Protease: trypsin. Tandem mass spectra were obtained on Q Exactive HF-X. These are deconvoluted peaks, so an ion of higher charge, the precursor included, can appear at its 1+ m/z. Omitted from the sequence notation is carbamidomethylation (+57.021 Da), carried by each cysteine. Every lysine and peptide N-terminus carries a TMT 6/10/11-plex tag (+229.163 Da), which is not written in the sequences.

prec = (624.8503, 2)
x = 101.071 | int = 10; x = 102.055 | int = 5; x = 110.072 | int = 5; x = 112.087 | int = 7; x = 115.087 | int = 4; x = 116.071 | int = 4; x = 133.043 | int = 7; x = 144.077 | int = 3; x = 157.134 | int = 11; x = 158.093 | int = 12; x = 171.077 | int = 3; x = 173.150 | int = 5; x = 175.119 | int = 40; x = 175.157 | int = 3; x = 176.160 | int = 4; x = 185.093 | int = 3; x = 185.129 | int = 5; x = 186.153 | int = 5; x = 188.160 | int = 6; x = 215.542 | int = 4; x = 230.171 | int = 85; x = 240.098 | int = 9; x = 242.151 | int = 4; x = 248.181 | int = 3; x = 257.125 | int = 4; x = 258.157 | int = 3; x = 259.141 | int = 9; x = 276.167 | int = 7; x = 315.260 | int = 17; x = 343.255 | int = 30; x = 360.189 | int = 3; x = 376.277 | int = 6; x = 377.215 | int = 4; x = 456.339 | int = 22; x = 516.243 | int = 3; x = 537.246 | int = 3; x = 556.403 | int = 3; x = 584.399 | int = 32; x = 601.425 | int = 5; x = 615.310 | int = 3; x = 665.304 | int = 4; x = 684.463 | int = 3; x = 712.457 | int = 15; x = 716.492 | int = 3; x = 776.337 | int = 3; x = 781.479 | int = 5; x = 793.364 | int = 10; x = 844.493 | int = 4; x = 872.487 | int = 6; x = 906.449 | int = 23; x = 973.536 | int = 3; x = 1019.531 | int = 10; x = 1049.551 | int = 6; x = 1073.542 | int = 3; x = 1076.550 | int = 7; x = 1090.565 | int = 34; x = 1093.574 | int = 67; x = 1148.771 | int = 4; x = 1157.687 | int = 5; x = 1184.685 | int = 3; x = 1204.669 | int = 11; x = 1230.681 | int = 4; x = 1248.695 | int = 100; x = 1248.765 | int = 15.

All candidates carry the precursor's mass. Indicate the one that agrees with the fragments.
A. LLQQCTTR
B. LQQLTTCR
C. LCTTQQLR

A, namely LLQQCTTR.

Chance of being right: 99%
Ions assigned:
  101.071 imm Q
  112.087 imm R-NH3
  133.043 imm C(cam)
  158.093 y1-NH3
  175.119 y1
  230.171 cleaved tag
  258.157 y2-H2O
  259.141 y2-NH3
  276.167 y2
  315.260 a1
  343.255 b1
  360.189 y3-NH3
  377.215 y3
  456.339 b2
  537.246 y4
  556.403 a3
  584.399 b3
  665.304 y5
  684.463 a4
  712.457 b4
  776.337 y6-NH3
  793.364 y6
  844.493 a5
  872.487 b5
  906.449 y7
  973.536 b6
  1248.695 precursor